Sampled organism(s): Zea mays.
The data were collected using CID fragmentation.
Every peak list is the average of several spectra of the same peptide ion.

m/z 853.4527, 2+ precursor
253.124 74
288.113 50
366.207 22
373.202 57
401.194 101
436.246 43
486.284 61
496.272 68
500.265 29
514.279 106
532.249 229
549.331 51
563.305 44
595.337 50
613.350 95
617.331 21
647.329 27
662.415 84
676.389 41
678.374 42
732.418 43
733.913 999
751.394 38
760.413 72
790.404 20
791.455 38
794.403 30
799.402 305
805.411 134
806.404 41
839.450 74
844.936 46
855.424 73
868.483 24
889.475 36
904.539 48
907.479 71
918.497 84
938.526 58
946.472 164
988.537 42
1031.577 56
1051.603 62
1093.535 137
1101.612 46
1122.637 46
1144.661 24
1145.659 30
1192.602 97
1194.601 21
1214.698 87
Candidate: TEGLIVFFPGIPGC[Carbamidomethyl]AK (0.90)
PTMs: carbamidomethylation on C14 | Calculated mass: 1704.8909 Da | Intensity explained: 42%
Peak assignments:
253.124 74 none
288.113 50 b3
366.207 22 none
373.202 57 a4
401.194 101 b4
436.246 43 none
486.284 61 a5
496.272 68 b5-18
500.265 29 none
514.279 106 b5
532.249 229 y5
549.331 51 none
563.305 44 none
595.337 50 b6-18
613.350 95 b6
617.331 21 none
647.329 27 none
662.415 84 none
676.389 41 none
678.374 42 none
732.418 43 a7
733.913 999 none
751.394 38 none
760.413 72 b7
790.404 20 none
791.455 38 none
794.403 30 y15-17(2+)
799.402 305 y8
805.411 134 none
806.404 41 none
839.450 74 none
844.936 46 prec-17(2+)
855.424 73 none
868.483 24 none
889.475 36 b8-18
904.539 48 none
907.479 71 b8
918.497 84 none
938.526 58 none
946.472 164 y9
988.537 42 none
1031.577 56 none
1051.603 62 none
1093.535 137 y10
1101.612 46 none
1122.637 46 none
1144.661 24 none
1145.659 30 none
1192.602 97 y11
1194.601 21 none
1214.698 87 none